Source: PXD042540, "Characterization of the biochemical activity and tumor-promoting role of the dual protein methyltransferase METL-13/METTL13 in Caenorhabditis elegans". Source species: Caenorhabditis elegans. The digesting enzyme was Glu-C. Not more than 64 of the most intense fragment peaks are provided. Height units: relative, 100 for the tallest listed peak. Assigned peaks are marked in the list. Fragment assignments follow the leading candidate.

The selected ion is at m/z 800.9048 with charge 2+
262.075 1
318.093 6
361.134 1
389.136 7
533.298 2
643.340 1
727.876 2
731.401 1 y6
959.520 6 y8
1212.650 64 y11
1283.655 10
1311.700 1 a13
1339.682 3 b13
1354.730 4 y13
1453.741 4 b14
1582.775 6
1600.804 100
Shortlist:
- MDAAPGVDLSRILNE - 90%
Chemical formula: C67H113N19O24S; Monoisotopic mass: 1599.7927 Da; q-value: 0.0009; Observed mass: 1599.795 Da; Stretches of unproven order: M1-D2, P5-V7, D8-L9, S10-L13